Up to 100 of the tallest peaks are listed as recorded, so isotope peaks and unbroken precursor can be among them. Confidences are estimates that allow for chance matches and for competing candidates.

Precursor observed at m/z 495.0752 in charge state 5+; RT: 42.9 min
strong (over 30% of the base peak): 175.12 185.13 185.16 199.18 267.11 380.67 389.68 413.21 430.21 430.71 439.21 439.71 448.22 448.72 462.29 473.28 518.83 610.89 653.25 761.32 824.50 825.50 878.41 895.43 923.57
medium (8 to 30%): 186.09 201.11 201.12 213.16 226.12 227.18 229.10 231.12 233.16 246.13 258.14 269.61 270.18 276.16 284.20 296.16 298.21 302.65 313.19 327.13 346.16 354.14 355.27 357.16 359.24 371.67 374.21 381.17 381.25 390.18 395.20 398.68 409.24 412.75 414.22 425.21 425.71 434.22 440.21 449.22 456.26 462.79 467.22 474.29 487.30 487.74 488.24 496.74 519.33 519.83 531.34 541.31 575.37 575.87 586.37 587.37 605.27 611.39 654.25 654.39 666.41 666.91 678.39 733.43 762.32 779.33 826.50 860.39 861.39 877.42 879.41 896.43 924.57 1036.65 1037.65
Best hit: QGADLHSSVPMQALLVGLLKHEK
Confidence: 0.99
Molecular formula: C109H183N31O32S
Monoisotopic mass: 2470.3366 Da
Mass error: +1.2 ppm
Bond coverage: 13 of 22
Protein: Aminotransferase (VSAL_II0078, B6EQ64)
Position in protein: 252-274
Species: Aliivibrio salmonicida
Neutral mass: 2470.340 Da
Assignments:
276.16 y_2
413.21 y_3
541.31 y_4
654.39 y_5
824.50 y_7
412.75 y_7++
923.57 y_8
462.29 y_8++
1036.65 y_9
518.83 y_9++
575.37 y_10++
610.89 y_11++
186.09 b_2
398.68 b_8++
895.43 b_9
448.22 b_9++
496.74 b_10++
258.14 y_2-H2O
395.20 y_3-H2O
666.41 y_12-NH3++
354.14 b_4-H2O
467.22 b_5-H2O
605.27 b_6-NH3
302.65 b_6-H2O++
346.16 b_7-H2O++
779.33 b_8-NH3
389.68 b_8-H2O++
877.42 b_9-H2O
878.41 b_9-NH3
439.21 b_9-H2O++
487.74 b_10-H2O++
185.13 internal AL
185.16 internal LV-CO
199.18 internal LL-CO
201.11 internal PM-CO
213.16 internal LV
227.18 internal LL
229.10 internal PM
267.11 internal HE
270.18 internal LVG
284.20 internal GLL
298.21 internal ALL
313.19 internal QAL
355.27 internal LLK
357.16 internal PMQ
425.21 internal LHSS
390.18 b_8-H2O++ isotope
414.22 y_3 isotope
439.71 b_9-H2O++ isotope
440.21 b_9-H2O++ 2nd isotope
448.72 b_9++ isotope
449.22 b_9++ 2nd isotope
462.79 y_8++ isotope
488.24 b_10-H2O++ isotope
519.33 y_9++ isotope
519.83 y_9++ 2nd isotope
575.87 y_10++ isotope
611.39 y_11++ isotope
666.91 y_12-NH3++ isotope
825.50 y_7 isotope
826.50 y_7 2nd isotope
879.41 b_9-NH3 isotope
896.43 b_9 isotope
924.57 y_8 isotope
1037.65 y_9 isotope

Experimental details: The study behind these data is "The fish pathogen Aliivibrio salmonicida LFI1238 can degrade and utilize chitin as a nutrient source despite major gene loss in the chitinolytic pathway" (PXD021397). The sample was sourced from Aliivibrio salmonicida LFI1238. Sample details: strain: LFI1238; medium: minimal medium with 1% beta-chitin as sole carbon source; time: mid-exponential phase. The sample was digested using trypsin. Acquisition details: instrument Q Exactive, fragmentation HCD.